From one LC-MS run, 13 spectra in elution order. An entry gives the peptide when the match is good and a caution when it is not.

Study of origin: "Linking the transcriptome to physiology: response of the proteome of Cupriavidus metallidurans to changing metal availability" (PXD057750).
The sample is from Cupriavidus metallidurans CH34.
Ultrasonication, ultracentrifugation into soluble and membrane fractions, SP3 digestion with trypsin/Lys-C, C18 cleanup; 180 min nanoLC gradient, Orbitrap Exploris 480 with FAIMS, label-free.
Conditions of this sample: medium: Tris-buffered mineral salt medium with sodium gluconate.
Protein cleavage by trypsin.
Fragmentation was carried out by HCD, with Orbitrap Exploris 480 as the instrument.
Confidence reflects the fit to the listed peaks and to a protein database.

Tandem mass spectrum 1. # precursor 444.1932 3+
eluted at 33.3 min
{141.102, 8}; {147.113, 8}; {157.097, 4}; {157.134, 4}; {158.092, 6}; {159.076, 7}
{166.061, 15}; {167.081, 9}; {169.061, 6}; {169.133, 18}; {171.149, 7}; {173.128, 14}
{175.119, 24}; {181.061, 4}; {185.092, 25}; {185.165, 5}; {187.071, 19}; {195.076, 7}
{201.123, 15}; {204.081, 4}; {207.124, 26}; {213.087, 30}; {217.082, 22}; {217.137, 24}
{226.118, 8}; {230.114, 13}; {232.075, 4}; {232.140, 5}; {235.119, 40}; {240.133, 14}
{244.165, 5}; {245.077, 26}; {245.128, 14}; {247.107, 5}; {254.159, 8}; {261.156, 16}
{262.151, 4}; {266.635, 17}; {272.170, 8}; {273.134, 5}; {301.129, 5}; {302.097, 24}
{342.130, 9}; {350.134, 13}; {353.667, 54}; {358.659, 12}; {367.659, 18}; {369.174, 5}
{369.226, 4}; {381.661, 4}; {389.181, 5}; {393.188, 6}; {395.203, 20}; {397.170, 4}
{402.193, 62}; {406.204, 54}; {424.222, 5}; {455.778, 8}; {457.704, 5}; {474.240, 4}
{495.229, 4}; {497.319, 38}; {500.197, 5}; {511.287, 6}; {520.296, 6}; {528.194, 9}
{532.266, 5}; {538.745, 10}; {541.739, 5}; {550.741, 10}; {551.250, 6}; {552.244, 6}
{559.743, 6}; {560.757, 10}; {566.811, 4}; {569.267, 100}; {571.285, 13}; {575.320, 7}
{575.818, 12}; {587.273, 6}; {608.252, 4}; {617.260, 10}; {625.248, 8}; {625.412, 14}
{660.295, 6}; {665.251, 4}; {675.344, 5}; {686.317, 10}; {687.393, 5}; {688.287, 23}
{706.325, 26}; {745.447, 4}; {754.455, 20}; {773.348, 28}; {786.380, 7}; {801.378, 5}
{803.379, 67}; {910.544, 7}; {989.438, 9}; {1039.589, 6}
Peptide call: PDEGEPHYGSSR (0.99)
PTMs: none | Theoretical neutral mass: 1329.5586 Da | From protein: Transcriptional regulator, GntR-family (Rmet_2488, Q1LKG1)
What each peak is:
158.092 y(1)-NH3
159.076 EG-CO internal
169.061 EG-H2O internal
175.119 y(1)
185.092 a(2)
187.071 EG internal
195.076 b(2)-H2O
207.124 PH-CO internal
213.087 b(2)
217.082 DE-CO internal
235.119 PH internal
245.077 DE internal
245.128 y(2)-NH3
262.151 y(2)
273.134 HY-CO internal
301.129 HY internal
302.097 DEG internal
342.130 b(3)
353.667 y(6)^2
389.181 y(4)-NH3
393.188 y(7)-H2O^2
402.193 y(7)^2
406.204 y(4)
457.704 y(8)-H2O^2
495.229 y(9)^2
500.197 a(5)
528.194 b(5)
550.741 y(10)-H2O^2
552.244 y(5)-NH3
559.743 y(10)^2
569.267 y(5)
608.252 y(11)-H2O^2
617.260 y(11)^2
625.248 b(6)
706.325 y(6)
803.379 y(7)
989.438 y(9)

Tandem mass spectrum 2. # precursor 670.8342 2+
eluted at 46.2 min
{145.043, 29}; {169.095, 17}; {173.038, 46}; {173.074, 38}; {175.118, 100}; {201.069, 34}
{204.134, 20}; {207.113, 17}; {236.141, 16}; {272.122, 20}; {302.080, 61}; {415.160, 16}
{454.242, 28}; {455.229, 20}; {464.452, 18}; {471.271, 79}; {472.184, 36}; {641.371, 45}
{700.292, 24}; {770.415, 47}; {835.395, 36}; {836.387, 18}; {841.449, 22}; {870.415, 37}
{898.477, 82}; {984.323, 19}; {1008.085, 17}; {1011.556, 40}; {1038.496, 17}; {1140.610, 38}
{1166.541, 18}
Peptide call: M[Oxidation]AE[Dehydrated]LGAEAVPAQR (0.30)
What each peak is:
169.095 PA internal
175.118 y(1)
201.069 b(2)-H2O
272.122 AEA internal
454.242 y(4)-NH3
471.271 y(4)
641.371 y(6)
700.292 b(7)
770.415 y(7)
841.449 y(8)
870.415 b(9)
898.477 y(9)
1011.556 y(10)
1038.496 b(11)
1166.541 b(12)

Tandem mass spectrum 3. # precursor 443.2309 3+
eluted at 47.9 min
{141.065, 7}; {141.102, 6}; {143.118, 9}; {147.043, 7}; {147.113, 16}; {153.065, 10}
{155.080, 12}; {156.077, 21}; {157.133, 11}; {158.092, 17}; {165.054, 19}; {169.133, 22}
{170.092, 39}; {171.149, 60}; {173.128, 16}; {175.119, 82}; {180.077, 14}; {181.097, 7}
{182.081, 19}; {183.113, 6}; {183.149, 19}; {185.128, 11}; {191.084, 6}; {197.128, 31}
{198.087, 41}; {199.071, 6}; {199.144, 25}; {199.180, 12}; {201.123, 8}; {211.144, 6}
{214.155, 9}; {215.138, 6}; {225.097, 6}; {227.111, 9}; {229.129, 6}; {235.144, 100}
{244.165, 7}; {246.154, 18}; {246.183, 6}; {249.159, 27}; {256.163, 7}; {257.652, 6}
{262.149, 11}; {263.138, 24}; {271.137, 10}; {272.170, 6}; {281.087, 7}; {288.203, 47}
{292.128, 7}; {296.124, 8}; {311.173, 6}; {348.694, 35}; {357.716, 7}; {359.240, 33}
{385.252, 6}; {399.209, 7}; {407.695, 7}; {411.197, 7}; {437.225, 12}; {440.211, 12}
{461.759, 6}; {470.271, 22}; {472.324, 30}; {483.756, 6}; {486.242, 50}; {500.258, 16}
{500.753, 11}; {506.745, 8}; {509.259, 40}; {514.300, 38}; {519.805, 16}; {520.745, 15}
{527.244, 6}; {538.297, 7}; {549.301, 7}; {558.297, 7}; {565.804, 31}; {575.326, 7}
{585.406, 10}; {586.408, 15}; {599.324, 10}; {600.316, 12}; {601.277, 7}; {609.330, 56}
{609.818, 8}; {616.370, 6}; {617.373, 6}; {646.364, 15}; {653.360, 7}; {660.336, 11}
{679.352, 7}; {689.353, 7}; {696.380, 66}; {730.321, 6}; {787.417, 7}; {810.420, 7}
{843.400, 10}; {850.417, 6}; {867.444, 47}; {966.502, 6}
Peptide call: QS[Dehydrated]IESMRPELR (0.85)
PTMs: dehydration on S2 | Theoretical neutral mass: 1326.6714 Da | From protein: Soluble lytic murein transglycosylase (Rmet_0176, Q1LS14)
What each peak is:
158.092 y(1)-NH3
170.092 a(2)
175.119 y(1)
180.077 b(2)-H2O
198.087 b(2)
257.652 y(4)^2
288.203 y(2)
311.173 b(3)
407.695 b(7)^2
437.225 precursor-H2O^3
440.211 b(4)
500.258 y(8)-H2O^2
500.753 y(8)-NH3^2
509.259 y(8)^2
514.300 y(4)
520.745 b(9)^2
527.244 b(5)
565.804 y(9)^2
600.316 y(10)^2
653.360 y(5)-NH3

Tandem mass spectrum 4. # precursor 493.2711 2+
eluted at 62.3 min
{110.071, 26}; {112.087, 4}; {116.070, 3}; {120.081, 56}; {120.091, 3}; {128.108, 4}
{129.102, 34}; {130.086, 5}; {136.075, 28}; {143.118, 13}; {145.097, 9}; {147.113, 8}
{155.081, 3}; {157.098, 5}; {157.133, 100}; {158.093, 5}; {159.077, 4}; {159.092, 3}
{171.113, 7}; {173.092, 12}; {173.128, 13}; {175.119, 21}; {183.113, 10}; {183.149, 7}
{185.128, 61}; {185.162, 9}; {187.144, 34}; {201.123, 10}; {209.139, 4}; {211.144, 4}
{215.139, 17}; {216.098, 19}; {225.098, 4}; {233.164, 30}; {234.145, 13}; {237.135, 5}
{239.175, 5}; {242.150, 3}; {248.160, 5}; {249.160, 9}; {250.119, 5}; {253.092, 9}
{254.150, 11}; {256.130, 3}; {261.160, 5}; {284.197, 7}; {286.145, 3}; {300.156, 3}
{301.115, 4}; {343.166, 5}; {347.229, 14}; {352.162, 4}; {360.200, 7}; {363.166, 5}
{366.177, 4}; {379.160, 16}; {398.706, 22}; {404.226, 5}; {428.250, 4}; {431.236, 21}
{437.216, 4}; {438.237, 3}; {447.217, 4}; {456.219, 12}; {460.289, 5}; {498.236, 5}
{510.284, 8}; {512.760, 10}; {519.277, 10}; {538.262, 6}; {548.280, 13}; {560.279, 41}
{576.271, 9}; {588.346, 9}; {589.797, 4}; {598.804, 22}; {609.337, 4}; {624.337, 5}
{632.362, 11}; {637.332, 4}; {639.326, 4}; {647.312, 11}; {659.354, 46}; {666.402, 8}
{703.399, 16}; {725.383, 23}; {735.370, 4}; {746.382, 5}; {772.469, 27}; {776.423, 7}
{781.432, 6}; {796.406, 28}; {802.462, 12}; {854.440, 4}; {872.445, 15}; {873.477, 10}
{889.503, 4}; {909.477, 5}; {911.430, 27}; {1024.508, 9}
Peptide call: IFTNYLSK (0.95)
PTMs: none | Theoretical neutral mass: 984.5280 Da | From protein: Phosphate-binding protein PstS (pstS, Q1LLB2)
What each peak is:
120.081 immonium F
129.102 y(1)-H2O
130.086 y(1)-NH3
136.075 immonium Y
147.113 y(1)
233.164 a(2)
234.145 y(2)
261.160 b(2)
347.229 y(3)
624.337 y(5)
725.383 y(6)
735.370 b(6)-NH3
854.440 y(7)-H2O
872.445 y(7)

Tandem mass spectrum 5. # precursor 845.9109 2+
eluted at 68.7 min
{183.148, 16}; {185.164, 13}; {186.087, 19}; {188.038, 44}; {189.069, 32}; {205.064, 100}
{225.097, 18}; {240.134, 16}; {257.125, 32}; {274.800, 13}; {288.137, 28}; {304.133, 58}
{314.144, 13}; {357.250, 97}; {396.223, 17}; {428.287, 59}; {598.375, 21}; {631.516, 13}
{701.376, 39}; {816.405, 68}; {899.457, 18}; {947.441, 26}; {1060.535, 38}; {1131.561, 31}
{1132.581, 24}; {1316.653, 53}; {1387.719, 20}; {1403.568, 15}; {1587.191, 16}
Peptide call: GM[Oxidation]VAGQALMN[Deamidated]GSEAPIK (0.99)
PTMs: oxidation on M2 and deamidation on N10 | Theoretical neutral mass: 1689.8066 Da | From protein: Large ribosomal subunit protein uL2 (rplB, Q1LI40)
What each peak is:
186.087 GQ internal
205.064 b(2)
240.134 b(3)-CH4SO
257.125 AGQ internal
304.133 b(3)
357.250 y(3)
428.287 y(4)
816.405 y(8)
1060.535 y(10)
1316.653 y(13)

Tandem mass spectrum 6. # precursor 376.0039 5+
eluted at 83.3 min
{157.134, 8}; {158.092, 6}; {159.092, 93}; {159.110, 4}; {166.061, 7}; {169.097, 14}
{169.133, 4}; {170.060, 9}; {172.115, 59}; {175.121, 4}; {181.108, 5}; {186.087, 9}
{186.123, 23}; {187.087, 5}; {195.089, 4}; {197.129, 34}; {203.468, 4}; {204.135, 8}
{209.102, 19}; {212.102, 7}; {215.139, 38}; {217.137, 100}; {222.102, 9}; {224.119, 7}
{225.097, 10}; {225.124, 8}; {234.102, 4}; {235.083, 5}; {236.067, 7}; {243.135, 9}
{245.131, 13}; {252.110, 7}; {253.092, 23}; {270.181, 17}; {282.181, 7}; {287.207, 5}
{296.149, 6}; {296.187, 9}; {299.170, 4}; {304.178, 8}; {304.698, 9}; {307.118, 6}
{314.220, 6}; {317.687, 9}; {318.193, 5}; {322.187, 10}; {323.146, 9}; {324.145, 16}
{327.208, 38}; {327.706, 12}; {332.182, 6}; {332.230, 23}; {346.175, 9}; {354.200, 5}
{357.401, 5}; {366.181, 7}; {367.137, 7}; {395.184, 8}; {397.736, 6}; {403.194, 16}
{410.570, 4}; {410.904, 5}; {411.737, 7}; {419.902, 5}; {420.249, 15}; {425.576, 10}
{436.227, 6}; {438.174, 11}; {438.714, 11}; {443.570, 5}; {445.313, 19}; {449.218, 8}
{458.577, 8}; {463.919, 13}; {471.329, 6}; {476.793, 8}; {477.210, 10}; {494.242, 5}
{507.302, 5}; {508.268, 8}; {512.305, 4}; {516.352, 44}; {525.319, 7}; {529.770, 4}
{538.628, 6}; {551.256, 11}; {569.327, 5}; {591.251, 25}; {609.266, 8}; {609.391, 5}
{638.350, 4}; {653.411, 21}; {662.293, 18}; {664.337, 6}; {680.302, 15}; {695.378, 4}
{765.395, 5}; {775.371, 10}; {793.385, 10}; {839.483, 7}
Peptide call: MIELDHNALWHALKK[Carbamidomethyl] (0.45); or MIELDHNALWHALK[Carbamidomethyl]K (0.30)
What each peak is, taking the likeliest candidate:
159.092 immonium W
186.123 y(1)-H2O
204.135 y(1)
217.137 a(2)
245.131 b(2)
299.170 NAL internal
314.220 y(2)-H2O
318.193 y(7)^3
322.187 HAL internal
323.146 HNA internal
327.208 y(5)^2
332.230 y(2)
346.175 a(3)
367.137 DHN internal
395.184 WHA internal
411.737 y(6)-NH3^2
420.249 y(6)^2
425.576 y(10)^3
438.174 DHNA internal
445.313 y(3)
463.919 y(11)^3
476.793 y(7)^2
508.268 ALWH internal
512.305 y(8)^2
516.352 y(4)
569.327 y(9)^2
653.411 y(5)
695.378 y(11)^2
839.483 y(6)

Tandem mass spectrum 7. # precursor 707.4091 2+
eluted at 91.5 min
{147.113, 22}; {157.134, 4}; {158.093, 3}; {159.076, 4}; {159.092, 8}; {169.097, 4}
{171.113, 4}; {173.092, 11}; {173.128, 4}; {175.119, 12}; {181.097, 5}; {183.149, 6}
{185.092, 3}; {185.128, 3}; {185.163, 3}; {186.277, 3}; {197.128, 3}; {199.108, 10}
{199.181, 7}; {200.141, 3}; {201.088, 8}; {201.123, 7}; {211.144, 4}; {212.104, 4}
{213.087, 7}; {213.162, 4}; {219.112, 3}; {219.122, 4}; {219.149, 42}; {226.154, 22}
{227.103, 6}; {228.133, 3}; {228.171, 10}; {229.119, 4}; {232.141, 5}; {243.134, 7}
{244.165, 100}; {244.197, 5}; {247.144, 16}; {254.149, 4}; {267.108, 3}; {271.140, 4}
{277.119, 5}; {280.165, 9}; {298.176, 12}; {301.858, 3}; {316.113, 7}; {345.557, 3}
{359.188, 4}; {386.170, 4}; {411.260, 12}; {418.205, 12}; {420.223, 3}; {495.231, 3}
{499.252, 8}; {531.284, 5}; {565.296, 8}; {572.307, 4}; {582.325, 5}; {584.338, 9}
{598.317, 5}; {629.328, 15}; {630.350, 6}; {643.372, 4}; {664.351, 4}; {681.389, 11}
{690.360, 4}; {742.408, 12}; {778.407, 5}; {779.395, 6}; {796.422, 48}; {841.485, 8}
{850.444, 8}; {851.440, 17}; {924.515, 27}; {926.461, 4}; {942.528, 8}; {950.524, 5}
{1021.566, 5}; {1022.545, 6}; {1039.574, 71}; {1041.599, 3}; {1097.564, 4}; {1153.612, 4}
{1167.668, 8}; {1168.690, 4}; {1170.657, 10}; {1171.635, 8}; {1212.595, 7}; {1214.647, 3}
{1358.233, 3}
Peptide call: FVKPTVLGNVDPK (0.99)
PTMs: none | Theoretical neutral mass: 1412.8028 Da | From protein: Betaine-aldehyde dehydrogenase (betB, Q1LN16)
What each peak is:
147.113 y(1)
171.113 LG internal
173.128 TV-CO internal
181.097 PT-H2O internal
185.092 DP-CO internal
199.108 PT internal
201.123 TV internal
213.087 DP internal
219.149 a(2)
226.154 y(2)-H2O
228.171 VK internal
244.165 y(2)
247.144 b(2)
271.140 GNV internal
280.165 PTV-H2O internal
298.176 PTV internal
359.188 y(3)
411.260 PTVL internal
572.307 y(5)
582.325 PTVLGN internal
584.338 y(11)^2
629.328 y(6)
742.408 y(7)
841.485 y(8)
924.515 y(9)-H2O
942.528 y(9)
1021.566 y(10)-H2O
1022.545 y(10)-NH3
1039.574 y(10)
1153.612 b(11)-NH3
1167.668 y(11)
1170.657 b(11)

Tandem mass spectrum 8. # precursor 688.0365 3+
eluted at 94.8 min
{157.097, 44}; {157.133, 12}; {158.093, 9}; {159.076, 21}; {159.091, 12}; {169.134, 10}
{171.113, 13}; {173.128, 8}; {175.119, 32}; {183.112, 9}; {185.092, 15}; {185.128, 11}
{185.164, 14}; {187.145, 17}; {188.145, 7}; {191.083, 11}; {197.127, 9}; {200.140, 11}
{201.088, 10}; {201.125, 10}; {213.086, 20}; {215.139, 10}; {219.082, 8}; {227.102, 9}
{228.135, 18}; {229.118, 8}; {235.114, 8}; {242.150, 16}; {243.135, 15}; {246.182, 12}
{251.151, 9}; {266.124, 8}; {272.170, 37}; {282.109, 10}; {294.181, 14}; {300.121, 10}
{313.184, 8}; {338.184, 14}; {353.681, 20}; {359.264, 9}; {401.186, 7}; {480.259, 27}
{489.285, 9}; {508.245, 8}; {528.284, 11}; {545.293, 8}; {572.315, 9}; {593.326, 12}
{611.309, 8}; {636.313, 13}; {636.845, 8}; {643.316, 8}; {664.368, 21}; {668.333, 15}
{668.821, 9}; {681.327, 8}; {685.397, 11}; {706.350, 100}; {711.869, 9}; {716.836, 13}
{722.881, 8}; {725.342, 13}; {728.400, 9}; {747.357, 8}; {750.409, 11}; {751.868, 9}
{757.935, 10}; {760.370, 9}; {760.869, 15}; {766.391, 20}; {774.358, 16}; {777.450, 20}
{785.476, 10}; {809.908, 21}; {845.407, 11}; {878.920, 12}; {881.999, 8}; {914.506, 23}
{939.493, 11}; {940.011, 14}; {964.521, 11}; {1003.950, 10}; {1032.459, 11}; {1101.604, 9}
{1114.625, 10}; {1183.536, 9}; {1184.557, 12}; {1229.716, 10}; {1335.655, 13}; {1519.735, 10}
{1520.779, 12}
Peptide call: SPDTFERPIYAGNAIAIVK (0.65)
What each peak is:
157.097 a(2)
185.092 b(2)
246.182 y(2)
282.109 b(3)-H2O
300.121 b(3)
359.264 y(3)
757.935 y(14)^2
760.370 b(14)^2
760.869 b(14)^2 13C
785.476 y(8)
881.999 y(16)^2
939.493 y(17)^2
1229.716 y(12)
1519.735 b(14)

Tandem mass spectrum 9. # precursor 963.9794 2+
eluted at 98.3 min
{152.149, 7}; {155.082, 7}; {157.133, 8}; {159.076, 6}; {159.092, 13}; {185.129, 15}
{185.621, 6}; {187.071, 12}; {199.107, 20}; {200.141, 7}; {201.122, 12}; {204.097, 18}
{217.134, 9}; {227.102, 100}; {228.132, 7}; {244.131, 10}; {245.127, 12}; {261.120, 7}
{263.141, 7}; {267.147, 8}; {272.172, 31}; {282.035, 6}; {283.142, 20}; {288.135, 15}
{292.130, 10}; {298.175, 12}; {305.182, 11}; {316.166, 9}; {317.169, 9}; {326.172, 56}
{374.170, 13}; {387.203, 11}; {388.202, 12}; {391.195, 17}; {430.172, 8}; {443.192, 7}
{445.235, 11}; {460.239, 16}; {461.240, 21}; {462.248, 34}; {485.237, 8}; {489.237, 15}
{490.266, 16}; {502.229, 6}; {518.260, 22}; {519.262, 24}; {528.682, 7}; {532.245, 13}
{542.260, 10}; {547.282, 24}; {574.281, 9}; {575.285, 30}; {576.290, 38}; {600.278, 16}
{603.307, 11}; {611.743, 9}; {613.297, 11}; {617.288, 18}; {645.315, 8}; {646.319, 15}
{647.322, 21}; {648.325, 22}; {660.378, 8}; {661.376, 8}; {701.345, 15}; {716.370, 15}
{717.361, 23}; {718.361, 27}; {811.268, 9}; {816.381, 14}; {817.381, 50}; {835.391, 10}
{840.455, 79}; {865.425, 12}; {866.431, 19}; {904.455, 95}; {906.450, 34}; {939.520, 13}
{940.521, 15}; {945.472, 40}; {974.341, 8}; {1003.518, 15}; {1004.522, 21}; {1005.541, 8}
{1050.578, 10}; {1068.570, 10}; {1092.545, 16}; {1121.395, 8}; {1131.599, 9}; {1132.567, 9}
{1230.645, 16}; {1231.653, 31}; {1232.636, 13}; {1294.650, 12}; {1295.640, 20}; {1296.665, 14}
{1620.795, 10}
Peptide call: ASFPEVYQVPM[Oxidation]LGGQSAK selected as M+2 (0.95)
PTMs: oxidation on M11 | Theoretical neutral mass: 1923.9400 Da | From protein: Cytochrome c, class IC 1 (Rmet_0987, Q1LPQ3)
What each peak is:
159.076 b(2)
200.141 y(2)-H2O
201.122 y(2)-NH3
288.135 b(3)-H2O
305.182 y(3)
490.266 y(5)
532.245 b(5)
547.282 y(6)
613.297 b(6)-H2O
660.378 y(7)
661.376 y(7) 13C
840.455 y(9)-CH4SO
904.455 y(9)
1003.518 y(10)
1004.522 y(10) 13C
1131.599 y(11)
1230.645 y(12)-CH4SO
1231.653 y(12)-CH4SO 13C
1294.650 y(12)
1620.795 b(15)

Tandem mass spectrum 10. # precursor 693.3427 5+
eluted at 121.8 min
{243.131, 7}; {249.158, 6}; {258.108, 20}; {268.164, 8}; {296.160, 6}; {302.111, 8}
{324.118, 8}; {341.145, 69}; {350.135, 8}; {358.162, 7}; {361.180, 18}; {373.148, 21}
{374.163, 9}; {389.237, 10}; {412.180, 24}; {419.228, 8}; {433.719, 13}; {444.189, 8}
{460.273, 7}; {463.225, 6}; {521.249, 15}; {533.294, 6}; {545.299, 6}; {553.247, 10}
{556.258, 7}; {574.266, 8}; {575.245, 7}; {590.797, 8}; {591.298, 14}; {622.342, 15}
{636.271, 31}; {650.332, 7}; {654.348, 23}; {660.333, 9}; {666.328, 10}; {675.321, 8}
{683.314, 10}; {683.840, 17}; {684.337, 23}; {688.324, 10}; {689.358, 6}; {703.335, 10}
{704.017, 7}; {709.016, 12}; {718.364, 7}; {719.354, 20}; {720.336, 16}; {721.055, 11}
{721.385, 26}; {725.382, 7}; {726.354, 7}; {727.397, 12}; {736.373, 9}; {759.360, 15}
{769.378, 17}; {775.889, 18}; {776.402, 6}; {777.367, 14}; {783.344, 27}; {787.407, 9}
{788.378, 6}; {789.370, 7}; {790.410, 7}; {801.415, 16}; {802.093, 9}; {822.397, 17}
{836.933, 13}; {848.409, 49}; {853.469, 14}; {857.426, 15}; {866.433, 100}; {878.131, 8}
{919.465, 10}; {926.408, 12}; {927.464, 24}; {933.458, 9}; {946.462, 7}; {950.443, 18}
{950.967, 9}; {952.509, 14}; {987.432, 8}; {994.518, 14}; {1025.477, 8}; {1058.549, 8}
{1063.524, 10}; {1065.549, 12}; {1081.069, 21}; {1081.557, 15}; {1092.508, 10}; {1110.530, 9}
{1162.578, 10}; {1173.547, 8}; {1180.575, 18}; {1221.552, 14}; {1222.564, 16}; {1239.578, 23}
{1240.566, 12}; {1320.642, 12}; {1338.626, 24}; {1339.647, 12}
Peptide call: EALGWTHAPFEVPQDAYLAWDAKPN[Deamidated]GHALEK (0.98)
PTMs: deamidation on N25 | Theoretical neutral mass: 3461.6681 Da | From protein: Transketolase (cbbT2, Q1LJ23)
What each peak is:
296.160 b(3)-H2O
341.145 PQD internal
350.135 DAY internal
373.148 AWD internal
389.237 y(3)
412.180 PQDA internal
419.228 AYLA internal
433.719 b(8)^2
460.273 y(4)
533.294 y(10)^2
575.245 PQDAY internal
590.797 y(11)^2
654.348 y(6)
675.321 y(12)-NH3^2
683.840 y(12)^2
684.337 y(12)^2 13C
688.324 PQDAYL internal
709.016 y(19)^3
718.364 b(13)^2
719.354 y(13)^2
769.378 y(7)
775.889 y(14)^2
777.367 b(7)-H2O
848.409 b(8)-H2O
857.426 y(15)^2
866.433 y(8)
950.443 y(17)^2
994.518 y(9)
1025.477 b(28)^3
1065.549 y(10)
1092.508 b(10)-H2O
1110.530 b(10)
1162.578 y(11)-H2O
1180.575 y(11)
1221.552 b(11)-H2O
1222.564 b(11)-H2O 13C
1239.578 b(11)
1320.642 b(12)-H2O
1338.626 b(12)

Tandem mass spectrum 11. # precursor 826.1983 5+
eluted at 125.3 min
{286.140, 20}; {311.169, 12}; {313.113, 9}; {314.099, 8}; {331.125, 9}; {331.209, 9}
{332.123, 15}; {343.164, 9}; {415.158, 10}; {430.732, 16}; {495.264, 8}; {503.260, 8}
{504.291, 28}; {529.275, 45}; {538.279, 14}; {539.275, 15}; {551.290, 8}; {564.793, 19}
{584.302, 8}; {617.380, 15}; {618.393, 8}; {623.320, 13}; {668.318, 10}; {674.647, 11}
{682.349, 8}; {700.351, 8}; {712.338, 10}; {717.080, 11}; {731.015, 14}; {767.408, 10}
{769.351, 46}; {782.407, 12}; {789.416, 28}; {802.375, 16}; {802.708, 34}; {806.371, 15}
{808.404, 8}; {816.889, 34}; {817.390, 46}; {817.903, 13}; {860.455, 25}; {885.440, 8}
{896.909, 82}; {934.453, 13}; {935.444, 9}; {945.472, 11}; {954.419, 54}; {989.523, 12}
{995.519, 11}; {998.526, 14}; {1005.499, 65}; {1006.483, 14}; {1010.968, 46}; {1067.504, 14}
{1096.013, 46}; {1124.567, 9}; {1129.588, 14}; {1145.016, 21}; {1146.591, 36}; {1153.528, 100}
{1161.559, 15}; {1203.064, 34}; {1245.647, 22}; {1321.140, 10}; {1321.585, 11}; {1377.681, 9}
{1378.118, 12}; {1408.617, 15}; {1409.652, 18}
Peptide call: HLPGVLGDAQSAVQDSFVN[Deamidated]GLLDC[Carbamidomethyl]PHYTRPEEYEGVR (0.90)
PTMs: deamidation on N19 and carbamidomethylation on C24 | Theoretical neutral mass: 4125.9491 Da | From protein: tRNA (guanine-N(1)-)-methyltransferase (trmD, Q1LQE0)
What each peak is:
286.140 LGD internal
313.113 QDS-H2O internal
331.125 QDS internal
331.209 y(3)
430.732 b(9)^2
504.291 b(5)
529.275 b(11)-H2O^2
538.279 b(11)^2
564.793 b(12)-H2O^2
617.380 b(6)
623.320 y(5)
731.015 y(18)^3
769.351 y(19)^3
789.416 b(8)
802.375 y(20)^3
802.708 y(20)^3 13C
816.889 y(13)^2
817.390 y(13)^2 13C
860.455 b(9)
896.909 y(14)^2
954.419 y(15)^2
1010.968 y(16)^2
1067.504 y(17)^2
1096.013 y(18)^2
1145.016 y(19)-NH3^2
1146.591 b(12)
1153.528 y(19)^2
1203.064 y(20)^2
1245.647 b(13)

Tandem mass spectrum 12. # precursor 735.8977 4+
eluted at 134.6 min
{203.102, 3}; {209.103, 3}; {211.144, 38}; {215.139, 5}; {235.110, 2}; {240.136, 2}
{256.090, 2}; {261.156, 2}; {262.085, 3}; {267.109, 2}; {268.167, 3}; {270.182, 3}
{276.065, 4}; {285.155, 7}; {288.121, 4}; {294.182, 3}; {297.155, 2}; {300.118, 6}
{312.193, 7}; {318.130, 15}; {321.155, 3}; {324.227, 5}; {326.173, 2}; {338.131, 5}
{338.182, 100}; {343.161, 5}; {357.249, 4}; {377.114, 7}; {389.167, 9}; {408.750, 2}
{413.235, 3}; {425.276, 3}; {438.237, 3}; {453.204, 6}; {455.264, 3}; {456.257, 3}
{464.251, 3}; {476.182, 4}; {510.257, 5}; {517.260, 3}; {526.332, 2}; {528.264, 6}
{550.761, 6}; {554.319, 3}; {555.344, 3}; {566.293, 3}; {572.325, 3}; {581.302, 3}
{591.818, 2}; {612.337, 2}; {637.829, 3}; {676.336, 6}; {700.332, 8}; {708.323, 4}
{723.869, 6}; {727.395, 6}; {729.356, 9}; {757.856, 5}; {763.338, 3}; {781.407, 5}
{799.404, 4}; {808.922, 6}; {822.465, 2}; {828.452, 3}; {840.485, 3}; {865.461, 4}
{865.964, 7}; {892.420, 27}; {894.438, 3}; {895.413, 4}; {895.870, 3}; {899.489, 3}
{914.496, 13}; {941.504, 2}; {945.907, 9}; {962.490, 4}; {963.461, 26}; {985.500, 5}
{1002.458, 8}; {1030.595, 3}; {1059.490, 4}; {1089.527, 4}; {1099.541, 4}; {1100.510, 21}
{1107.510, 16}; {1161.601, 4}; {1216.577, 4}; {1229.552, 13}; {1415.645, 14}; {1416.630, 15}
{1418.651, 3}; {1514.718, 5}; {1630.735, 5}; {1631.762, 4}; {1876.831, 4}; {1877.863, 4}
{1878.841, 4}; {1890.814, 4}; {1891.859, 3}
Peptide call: GNLVAVITN[Deamidated]GTAVLGLGDIGAAASKPVM[Oxidation]EGK (0.80)
What each peak is:
285.155 b(3)
438.237 b(5)-NH3
455.264 b(5)
554.319 b(6)
581.302 y(12)^2
612.337 y(6)-CH4SO
676.336 y(6)
723.869 y(15)^2
808.922 y(17)^2
865.461 y(18)^2
865.964 y(18)^2 13C
941.504 y(20)-H2O^2
962.490 y(9)
1161.601 y(12)

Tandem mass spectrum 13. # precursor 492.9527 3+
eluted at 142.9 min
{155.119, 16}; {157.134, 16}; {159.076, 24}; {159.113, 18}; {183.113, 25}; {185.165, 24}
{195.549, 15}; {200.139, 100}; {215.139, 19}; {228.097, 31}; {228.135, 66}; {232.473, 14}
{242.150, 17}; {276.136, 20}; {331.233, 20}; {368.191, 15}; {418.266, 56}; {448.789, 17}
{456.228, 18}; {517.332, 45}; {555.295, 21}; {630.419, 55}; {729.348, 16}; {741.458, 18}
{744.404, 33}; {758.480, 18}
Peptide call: NISASVFQLVSAIK (0.90)
PTMs: none | Theoretical neutral mass: 1475.8348 Da | From protein: Isocitrate dehydrogenase [NADP] (icdA, Q1LGX5)
What each peak is:
159.076 SA internal
200.139 a(2)
228.135 b(2)
242.150 QL internal
276.136 FQ internal
331.233 y(3)
368.191 b(4)-H2O
418.266 y(4)
517.332 y(5)
630.419 y(6)
741.458 y(7)-NH3
758.480 y(7)